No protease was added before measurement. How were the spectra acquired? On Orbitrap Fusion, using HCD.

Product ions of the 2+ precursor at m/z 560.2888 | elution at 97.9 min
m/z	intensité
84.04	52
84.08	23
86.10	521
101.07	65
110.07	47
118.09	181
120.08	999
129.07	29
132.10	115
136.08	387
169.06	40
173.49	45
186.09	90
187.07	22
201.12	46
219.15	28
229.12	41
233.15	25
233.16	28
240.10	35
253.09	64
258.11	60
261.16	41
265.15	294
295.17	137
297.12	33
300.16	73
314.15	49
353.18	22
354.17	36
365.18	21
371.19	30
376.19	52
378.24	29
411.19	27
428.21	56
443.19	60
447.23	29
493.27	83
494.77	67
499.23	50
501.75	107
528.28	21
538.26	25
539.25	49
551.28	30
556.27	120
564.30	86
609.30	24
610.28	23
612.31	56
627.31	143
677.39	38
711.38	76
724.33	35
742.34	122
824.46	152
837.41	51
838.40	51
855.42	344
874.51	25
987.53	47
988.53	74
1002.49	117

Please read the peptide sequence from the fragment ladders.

The precursor appears at m/z 560.2888 with charge 2+; its neutral mass is 1118.563 Da.

Starting from water plus a proton (19.018), the y series reads from the C-terminus:
y1 118.09: +99.07 = V
y2 265.15: +147.06 = F
y3 378.24: +113.09 = L/I
y4 493.27: +115.03 = D
y5 564.30: +71.03 = A
y6 677.39: +113.09 = L/I
The gap from the last y ion to the whole peptide (MH+) is 442.18, which corresponds to unidentified residues

b ions: N-terminus first, starting mass one proton (1.007):
b2 186.09: +185.08 = a gap that could be A + N, or G + Q
b3 314.15: +128.06 = Q
b4 443.19: +129.04 = E
b5 556.27: +113.08 = L/I
b6 627.31: +71.04 = A
b7 742.34: +115.03 = D
b8 855.42: +113.08 = L/I
b9 1002.49: +147.07 = F
From the last b ion up to MH+ less water: 99.07 = V

Partial sequence: [185.08 Da]QELADLFV. Leu and Ile weigh the same, so both are written L.

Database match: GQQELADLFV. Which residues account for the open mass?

185.08: GQ, 185.080 by calculation
Its calculated mass is 1118.561 Da, and the precursor gives 1118.563.

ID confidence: 99%
Fragment annotation:
Imm-E-H2O	84.04
Imm-L/I	86.10
Imm-Q	101.07
y1	118.09
Imm-F	120.08
b2-NH3	169.06
b2	186.09
AD internal	187.07
DL-CO internal	201.12
DL internal	229.12
LF-CO internal	233.16
QE-H2O internal	240.10
QE internal	258.11
LF internal	261.16
y2	265.15
b3-NH3	297.12
LAD internal	300.16
b3	314.15
QEL-H2O internal	353.18
QEL internal	371.19
DLF internal	376.19
y3	378.24
b4	443.19
ADLF internal	447.23
y4	493.27
a5	528.28
b5-H2O	538.26
b5-NH3	539.25
parent-H2O++	551.28
b5	556.27
y5	564.30
b6-H2O	609.30
b6-NH3	610.28
b6	627.31
y6	677.39
b7-H2O	724.33
b7	742.34
b8-H2O	837.41
b8-NH3	838.40
b8	855.42
b9	1002.49